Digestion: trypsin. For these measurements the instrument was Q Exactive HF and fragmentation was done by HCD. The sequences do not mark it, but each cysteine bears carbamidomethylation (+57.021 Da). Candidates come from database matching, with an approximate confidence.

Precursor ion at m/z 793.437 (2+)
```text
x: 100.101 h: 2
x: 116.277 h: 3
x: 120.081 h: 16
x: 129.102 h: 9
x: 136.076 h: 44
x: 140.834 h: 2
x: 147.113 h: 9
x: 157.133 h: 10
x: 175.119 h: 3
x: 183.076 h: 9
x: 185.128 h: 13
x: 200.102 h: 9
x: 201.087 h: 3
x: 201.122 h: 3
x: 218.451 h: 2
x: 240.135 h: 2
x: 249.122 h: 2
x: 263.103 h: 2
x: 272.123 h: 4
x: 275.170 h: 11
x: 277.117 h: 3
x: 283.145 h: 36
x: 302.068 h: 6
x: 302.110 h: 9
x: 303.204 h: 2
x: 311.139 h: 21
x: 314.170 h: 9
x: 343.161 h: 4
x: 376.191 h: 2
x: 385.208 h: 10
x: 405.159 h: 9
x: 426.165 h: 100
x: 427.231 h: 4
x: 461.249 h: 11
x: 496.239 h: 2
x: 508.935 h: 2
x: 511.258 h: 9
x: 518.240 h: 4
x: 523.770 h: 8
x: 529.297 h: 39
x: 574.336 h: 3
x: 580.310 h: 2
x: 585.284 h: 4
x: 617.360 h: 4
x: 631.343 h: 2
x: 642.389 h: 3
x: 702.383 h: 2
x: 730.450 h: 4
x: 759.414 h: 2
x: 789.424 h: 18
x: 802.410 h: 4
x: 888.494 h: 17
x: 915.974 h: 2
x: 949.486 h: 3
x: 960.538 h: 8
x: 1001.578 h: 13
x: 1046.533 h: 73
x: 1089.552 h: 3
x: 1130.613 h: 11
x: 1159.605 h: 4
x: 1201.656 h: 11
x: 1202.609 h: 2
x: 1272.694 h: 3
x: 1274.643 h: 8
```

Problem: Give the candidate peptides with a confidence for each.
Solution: LAEAAELVSQLWGAK - 0.90

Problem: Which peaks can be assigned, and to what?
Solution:
789.424 → y(7)
888.494 → y(8)
185.128 → b(2)
1001.578 → y(9)
275.170 → y(3)
1130.613 → y(10)
461.249 → y(4)
1201.656 → y(11)
157.133 → a(2)
385.208 → b(4)
129.102 → y(1)-H2O
147.113 → y(1)
314.170 → b(3)
585.284 → b(6)
272.123 → internal AEA
343.161 → internal AEAA
1272.694 → y(12)
574.336 → y(5)
201.122 → y(2)-NH3
Likely also present: YFDLPFCIPEGVK [z=2] - y(3) 303.204, b(2) 311.139, b(3) 426.165, y(5) 529.297, y(7) 802.410, y(9) 1046.533, y(11) 1274.643